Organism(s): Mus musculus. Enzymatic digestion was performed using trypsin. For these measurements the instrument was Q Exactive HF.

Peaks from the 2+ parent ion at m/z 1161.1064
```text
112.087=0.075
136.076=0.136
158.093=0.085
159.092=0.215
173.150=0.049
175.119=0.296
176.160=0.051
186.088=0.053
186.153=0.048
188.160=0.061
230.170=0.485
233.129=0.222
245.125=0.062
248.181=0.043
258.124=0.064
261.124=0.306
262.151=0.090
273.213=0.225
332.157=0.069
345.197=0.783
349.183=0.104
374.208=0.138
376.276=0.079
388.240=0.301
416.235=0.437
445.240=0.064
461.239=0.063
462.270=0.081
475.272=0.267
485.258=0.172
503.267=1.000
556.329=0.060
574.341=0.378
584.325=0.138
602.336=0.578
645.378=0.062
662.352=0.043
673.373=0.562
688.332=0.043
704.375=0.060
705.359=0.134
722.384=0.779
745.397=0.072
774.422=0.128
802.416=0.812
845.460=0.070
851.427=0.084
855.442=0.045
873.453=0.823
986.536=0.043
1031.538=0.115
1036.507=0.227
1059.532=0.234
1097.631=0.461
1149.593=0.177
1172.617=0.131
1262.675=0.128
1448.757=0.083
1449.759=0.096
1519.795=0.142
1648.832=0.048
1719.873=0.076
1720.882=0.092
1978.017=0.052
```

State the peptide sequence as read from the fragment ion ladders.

Neutral precursor mass: 2320.198 Da, from m/z 1161.1064 at charge 2+.

The y-ion series, read from the C-terminus, with a start of 19.018 (water plus a proton):
y1 175.119: +156.101 = R
y2 262.151: +87.032 = S
y3 349.183: +87.032 = S
y4 462.270: +113.087 = L/I
y6 722.384: +260.114 = a gap (could be L/I + M(+15.99), or P + Y, in either order)
y7 851.427: +129.043 = E
y9 1036.507: +185.080 = a gap (could be A + N, or G + Q, in either order)
y10 1149.593: +113.086 = L/I
y11 1262.675: +113.082 = L/I
y12 1448.757: +186.082 = W
y13 1519.795: +71.038 = A
y14 1648.832: +129.037 = E
y15 1719.873: +71.041 = A
Remaining mass between the last y ion and MH+: 601.33 = tentatively W + W, after taking off the terminal +229.16

The b ions, taken from the N-terminus, build up from a proton (1.007):
b1 345.197: +344.190 = D with the terminal +229.16
b2 416.235: +71.038 = A
b3 503.267: +87.032 = S
b4 602.336: +99.069 = V
b5 673.373: +71.037 = A
b6 802.416: +129.043 = E
b7 873.453: +71.037 = A
b8 1059.532: +186.079 = W
b9 1172.617: +113.085 = L/I

Putting the steps together: [+229.1629]-DASVAEAWLL[gap 185.080]E[gap 260.114]LSSR. This is not a full sequence. Read L as L or I.

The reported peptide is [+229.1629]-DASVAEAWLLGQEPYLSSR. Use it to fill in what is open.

GQ accounts for the 185.080 gap (calc. 185.080).
PY accounts for the 260.114 gap (calc. 260.116).
Whole peptide: calculated 2320.190 Da, measured 2320.198.

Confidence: 0.99
Fragment matches: 112.09 immonium R-NH3, 136.08 immonium Y, 158.09 y1-NH3, 159.09 immonium W, 175.12 y1, 186.09 internal-GQ, 230.17 tag ion, 233.13 internal-PY-CO, 245.13 y2-NH3, 258.12 internal-AW, 261.12 internal-PY, 262.15 y2, 332.16 y3-NH3, 345.20 b1, 349.18 y3, 374.21 internal-PYL, 388.24 a2, 416.24 b2, 445.24 y4-NH3, 461.24 internal-PYLS, 462.27 y4, 475.27 a3, 485.26 b3-H2O, 503.27 b3, 574.34 a4, 584.33 b4-H2O, 602.34 b4, 645.38 a5, 673.37 b5, 704.38 y6-H2O, 705.36 y6-NH3, 722.38 y6, 774.42 a6, 802.42 b6, 845.46 a7, 851.43 y7, 855.44 b7-H2O, 873.45 b7, 1031.54 a8, 1036.51 y9, 1059.53 b8, 1149.59 y10, 1172.62 b9, 1262.68 y11, 1448.76 y12, 1449.76 y12 13C, 1519.80 y13, 1648.83 y14, 1719.87 y15, 1720.88 y15 13C